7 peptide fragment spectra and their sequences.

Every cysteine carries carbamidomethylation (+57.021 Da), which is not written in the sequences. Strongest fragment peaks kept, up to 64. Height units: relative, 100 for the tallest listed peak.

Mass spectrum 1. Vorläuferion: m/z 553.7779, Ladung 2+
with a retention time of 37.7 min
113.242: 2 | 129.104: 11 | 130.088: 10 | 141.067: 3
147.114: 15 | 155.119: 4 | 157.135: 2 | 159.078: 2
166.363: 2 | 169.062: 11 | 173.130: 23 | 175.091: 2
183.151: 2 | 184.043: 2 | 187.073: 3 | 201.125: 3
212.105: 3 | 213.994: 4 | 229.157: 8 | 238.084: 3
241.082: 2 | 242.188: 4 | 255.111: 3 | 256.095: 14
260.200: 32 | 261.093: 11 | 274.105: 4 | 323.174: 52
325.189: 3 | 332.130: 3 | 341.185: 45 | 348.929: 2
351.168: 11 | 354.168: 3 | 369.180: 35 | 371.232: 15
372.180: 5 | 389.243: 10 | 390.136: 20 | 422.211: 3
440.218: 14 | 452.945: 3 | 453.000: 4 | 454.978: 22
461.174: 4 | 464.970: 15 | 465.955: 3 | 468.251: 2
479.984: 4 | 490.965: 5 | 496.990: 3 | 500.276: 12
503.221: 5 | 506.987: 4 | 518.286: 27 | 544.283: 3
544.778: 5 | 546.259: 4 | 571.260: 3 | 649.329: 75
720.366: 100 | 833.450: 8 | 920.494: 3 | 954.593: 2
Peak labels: 129.104 y1-H2O, 130.088 y1-NH3, 147.114 y1, 159.078 a2, 169.062 b2-H2O, 173.130 int(SL-CO), 187.073 b2, 201.125 int(SL), 242.188 y2-H2O, 256.095 b3-H2O, 260.200 y2, 261.093 int(ME), 274.105 b3, 332.130 int(AME), 354.168 int(EEL-H2O), 369.180 b4-H2O, 371.232 y3-H2O, 372.180 int(EEL), 389.243 y3, 390.136 int(MEE), 440.218 b5-H2O, 461.174 int(AMEE), 500.276 y4-H2O, 503.221 int(MEEL), 518.286 y4, 544.778 prec-H2O++, 571.260 b6-H2O, 649.329 y5, 720.366 y6, 833.450 y7
Peptide candidates:
  Q[Deamidated]GSLAMEELK	99%
Backbone bonds with an ion: 8 of 9

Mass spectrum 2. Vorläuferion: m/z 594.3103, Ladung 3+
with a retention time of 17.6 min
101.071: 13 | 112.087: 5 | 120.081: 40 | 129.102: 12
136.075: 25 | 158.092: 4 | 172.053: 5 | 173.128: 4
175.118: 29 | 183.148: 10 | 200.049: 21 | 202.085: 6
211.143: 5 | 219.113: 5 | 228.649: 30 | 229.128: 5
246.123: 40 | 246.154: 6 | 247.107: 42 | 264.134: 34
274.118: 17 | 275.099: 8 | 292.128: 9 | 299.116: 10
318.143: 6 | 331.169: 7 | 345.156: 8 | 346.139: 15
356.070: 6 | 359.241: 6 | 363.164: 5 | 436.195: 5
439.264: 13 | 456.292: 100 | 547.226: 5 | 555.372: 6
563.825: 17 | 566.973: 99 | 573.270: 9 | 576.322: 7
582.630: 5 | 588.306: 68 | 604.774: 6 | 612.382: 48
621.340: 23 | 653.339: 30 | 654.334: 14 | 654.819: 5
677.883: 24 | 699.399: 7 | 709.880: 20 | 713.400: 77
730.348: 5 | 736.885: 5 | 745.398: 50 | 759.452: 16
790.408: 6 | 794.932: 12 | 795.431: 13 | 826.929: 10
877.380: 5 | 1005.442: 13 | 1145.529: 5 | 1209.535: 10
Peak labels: 101.071 a1, 112.087 immonium R-NH3, 120.081 immonium F, 136.075 immonium Y, 158.092 y1-NH3, 175.118 y1, 183.148 int(PL-CO), 211.143 int(PL), 228.649 y4++, 229.128 y2-NH3, 246.154 y2, 264.134 a2, 274.118 b2-H2O, 275.099 b2-NH3, 292.128 b2, 345.156 b3-H2O, 346.139 b3-NH3, 359.241 y3, 363.164 b3, 439.264 y4-NH3, 456.292 y4, 547.226 int(DRM[Oxidation]Q), 573.270 b5-H2O, 588.306 prec-H2O+++, 604.774 b10-H2O++, 612.382 y6, 621.340 y11-CH4SO++, 653.339 y11++, 677.883 y12-CH4SO++, 709.880 y12++, 713.400 y13-CH4SO++, 730.348 b6-NH3, 736.885 y13-NH3++, 745.398 y13++, 759.452 y7, 794.932 y14-CH4SO++, 795.431 y14-CH4SO++ M+1, 826.929 y14++, 877.380 b7-NH3, 1005.442 b8-NH3, 1209.535 b10-NH3
Peptide candidates:
  QYALDRM[Oxidation]QFGVPLAR	99%
Backbone bonds with an ion: 10 of 14

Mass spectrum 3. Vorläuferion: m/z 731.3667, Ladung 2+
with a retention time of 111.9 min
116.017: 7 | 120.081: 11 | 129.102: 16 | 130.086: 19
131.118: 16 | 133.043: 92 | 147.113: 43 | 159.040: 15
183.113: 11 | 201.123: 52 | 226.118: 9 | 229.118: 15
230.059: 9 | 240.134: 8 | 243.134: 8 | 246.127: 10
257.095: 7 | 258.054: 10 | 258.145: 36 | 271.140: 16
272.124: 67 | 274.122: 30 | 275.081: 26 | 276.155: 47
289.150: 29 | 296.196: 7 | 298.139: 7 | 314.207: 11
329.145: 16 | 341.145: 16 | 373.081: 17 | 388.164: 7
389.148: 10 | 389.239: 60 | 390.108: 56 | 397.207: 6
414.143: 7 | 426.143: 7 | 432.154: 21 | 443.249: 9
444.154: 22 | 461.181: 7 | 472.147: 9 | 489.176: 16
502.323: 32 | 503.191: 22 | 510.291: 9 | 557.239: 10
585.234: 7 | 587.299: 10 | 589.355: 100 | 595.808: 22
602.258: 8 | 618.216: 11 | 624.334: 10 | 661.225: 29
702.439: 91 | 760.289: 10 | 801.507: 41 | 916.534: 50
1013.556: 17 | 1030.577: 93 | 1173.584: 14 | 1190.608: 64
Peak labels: 129.102 y1-H2O, 130.086 y1-NH3, 133.043 immonium C(cam), 147.113 y1, 159.040 b1, 183.113 int(LS-H2O), 201.123 int(LS), 243.134 int(LE), 246.127 int(IC-CO), 258.145 y2-H2O, 272.124 b2, 274.122 int(IC), 275.081 int(CN), 276.155 y2, 296.196 int(LSL-H2O), 314.207 int(LSL), 329.145 int(NDV), 388.164 int(ICN), 389.239 y3, 390.108 int(CND), 414.143 b3-H2O, 432.154 b3, 443.249 int(SLLE), 489.176 int(CNDV), 502.323 y4, 503.191 int(ICND), 587.299 y10-NH3++, 589.355 y5, 595.808 y10++, 661.225 b5, 702.439 y6, 760.289 b6, 801.507 y7, 916.534 y8, 1013.556 y9-NH3, 1030.577 y9, 1173.584 y10-NH3, 1190.608 y10
Peptide candidates:
  [Carbamyl]-DICNDVLSLLEK	99%
Backbone bonds with an ion: 11 of 11

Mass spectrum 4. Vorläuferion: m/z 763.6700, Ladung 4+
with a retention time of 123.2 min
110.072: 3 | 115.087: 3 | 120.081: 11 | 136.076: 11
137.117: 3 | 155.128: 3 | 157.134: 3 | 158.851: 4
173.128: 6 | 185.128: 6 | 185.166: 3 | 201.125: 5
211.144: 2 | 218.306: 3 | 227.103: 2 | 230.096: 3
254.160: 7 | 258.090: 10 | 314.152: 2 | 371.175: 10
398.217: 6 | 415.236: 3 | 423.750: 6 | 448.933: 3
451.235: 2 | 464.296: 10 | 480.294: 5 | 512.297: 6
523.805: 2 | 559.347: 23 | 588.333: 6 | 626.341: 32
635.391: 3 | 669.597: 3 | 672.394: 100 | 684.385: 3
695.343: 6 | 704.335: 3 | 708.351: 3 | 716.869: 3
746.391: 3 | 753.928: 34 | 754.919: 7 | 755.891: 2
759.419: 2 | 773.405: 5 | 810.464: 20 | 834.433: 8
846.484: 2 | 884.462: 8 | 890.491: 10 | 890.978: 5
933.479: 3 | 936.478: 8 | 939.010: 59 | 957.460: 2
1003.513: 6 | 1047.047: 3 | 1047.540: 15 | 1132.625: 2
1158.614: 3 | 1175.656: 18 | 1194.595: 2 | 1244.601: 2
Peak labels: 136.076 immonium Y, 157.134 int(AL-CO), 173.128 int(LS-CO), 185.128 int(AL), 201.125 int(LS), 211.144 int(PL), 227.103 int(EP), 230.096 int(PC-CO), 254.160 b2, 258.090 int(PC), 371.175 int(PCL), 415.236 b7-NH3++, 423.750 b7++, 464.296 b4, 480.294 b8++, 523.805 b9++, 559.347 y10++, 588.333 b10++, 626.341 y16+++, 672.394 y12++, 708.351 b12-NH3++, 716.869 b12++, 753.928 y13++, 759.419 prec-NH3++++, 773.405 b13++, 810.464 y14++, 846.484 b7, 890.491 y15++, 939.010 y16++, 1003.513 y17++, 1047.047 y18++, 1158.614 b10-NH3, 1175.656 b10
Peptide candidates:
  PRPLPRQ[Deamidated]LSEPCLYPEPLPALRPTPR	90%
Backbone bonds with an ion: 11 of 25

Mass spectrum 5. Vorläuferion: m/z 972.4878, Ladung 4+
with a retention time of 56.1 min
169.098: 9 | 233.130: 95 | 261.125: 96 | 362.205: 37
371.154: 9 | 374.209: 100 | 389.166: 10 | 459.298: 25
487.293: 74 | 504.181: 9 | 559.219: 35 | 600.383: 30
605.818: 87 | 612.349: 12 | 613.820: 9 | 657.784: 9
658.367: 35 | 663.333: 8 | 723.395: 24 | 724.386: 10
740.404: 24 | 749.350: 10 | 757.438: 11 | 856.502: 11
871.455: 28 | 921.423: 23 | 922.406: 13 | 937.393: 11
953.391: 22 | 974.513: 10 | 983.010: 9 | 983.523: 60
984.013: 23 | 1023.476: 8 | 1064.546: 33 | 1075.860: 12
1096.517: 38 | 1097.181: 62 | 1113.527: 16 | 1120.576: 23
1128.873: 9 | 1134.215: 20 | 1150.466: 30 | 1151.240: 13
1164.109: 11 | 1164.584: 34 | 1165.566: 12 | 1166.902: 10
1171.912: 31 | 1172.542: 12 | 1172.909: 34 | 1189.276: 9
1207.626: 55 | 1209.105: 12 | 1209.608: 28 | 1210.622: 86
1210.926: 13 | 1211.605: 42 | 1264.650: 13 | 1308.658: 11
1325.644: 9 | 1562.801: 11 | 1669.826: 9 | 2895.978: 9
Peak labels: 233.130 a2, 261.125 b2, 362.205 y4, 374.209 b3, 459.298 a4, 487.293 b4, 600.383 b5, 605.818 y11++, 612.349 y6, 663.333 y12++, 723.395 b12++, 740.404 y7, 871.455 y8, 921.423 y17++, 1096.517 y30+++, 1134.215 y31+++, 1165.566 b21-NH3++, 1171.912 y32+++, 1209.608 y33+++, 1210.622 y11, 1325.644 y12
Peptide candidates:
  PYLLISTQIRMEVGPTM[Oxidation]VGDEQSDPELMQHLGASK	85%
  PYLLISTQIRM[Oxidation]EVGPTMVGDEQSDPELMQHLGASK	5%
Too few site-determining ions to place the modification firmly.
Backbone bonds with an ion: 12 of 34

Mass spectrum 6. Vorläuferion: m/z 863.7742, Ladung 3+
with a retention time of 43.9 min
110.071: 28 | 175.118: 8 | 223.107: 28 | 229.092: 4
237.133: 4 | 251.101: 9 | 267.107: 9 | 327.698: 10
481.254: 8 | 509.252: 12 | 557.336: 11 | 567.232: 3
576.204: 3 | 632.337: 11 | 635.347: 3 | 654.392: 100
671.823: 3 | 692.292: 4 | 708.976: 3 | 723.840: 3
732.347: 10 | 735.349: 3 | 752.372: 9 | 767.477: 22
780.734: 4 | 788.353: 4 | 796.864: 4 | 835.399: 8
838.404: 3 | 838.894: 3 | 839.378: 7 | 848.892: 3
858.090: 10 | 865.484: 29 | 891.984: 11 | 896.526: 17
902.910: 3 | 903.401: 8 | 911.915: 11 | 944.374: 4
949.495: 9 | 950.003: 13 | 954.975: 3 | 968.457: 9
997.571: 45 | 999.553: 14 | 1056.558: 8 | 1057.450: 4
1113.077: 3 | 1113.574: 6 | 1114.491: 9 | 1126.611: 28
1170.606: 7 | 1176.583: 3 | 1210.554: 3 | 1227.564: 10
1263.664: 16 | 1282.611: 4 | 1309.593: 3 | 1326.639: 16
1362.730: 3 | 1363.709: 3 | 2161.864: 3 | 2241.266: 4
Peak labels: 110.071 immonium H, 175.118 y1, 223.107 a2, 229.092 int(NN), 237.133 int(VH), 251.101 b2, 267.107 int(HE), 327.698 y6++, 557.336 y5, 576.204 b5-NH3, 632.337 y11++, 654.392 y6, 692.292 b6, 723.840 b13-NH3++, 732.347 b13++, 767.477 y7, 788.353 b14-NH3++, 796.864 b14++, 838.404 b15-H2O++, 838.894 b15-NH3++, 858.090 prec-NH3+++, 891.984 y16++, 896.526 y8, 902.910 b16-H2O++, 903.401 b16-NH3++, 911.915 b16++, 944.374 b8, 949.495 y17++, 950.003 y17++ M+1, 968.457 b17++, 997.571 y9, 1057.450 b9, 1113.077 y20++, 1113.574 y20++ M+1, 1114.491 b10, 1126.611 y10, 1210.554 b11-NH3, 1227.564 b11, 1263.664 y11, 1309.593 b12-NH3, 1326.639 b12, 1362.730 y12
Peptide candidates:
  SYNNNVDHLGIVHETELPPLTAR	99%
Backbone bonds with an ion: 16 of 22

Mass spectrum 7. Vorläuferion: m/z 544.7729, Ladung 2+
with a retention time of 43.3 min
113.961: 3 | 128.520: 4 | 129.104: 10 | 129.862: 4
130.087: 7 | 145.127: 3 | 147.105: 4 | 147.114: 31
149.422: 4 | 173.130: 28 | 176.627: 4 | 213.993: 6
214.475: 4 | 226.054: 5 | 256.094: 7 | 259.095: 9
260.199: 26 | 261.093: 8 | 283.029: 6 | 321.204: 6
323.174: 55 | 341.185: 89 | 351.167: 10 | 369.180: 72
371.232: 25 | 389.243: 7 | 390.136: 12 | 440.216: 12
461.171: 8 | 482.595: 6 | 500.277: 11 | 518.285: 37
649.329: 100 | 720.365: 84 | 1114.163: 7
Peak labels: 129.104 y1-H2O, 130.087 y1-NH3, 147.114 y1, 256.094 b3, 259.095 int(EE), 260.199 y2, 261.093 int(ME), 341.185 a4, 351.167 b4-H2O, 369.180 b4, 371.232 y3-H2O, 389.243 y3, 390.136 int(MEE), 440.216 b5, 461.171 int(AMEE), 500.277 y4-H2O, 518.285 y4, 649.329 y5, 720.365 y6
Peptide candidates:
  [Gln->pyro-Glu]-QGSLAMEELK	99%
Backbone bonds with an ion: 7 of 9

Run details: Origin (species): Homo sapiens. Protease used: trypsin. Tandem mass spectra were obtained by HCD.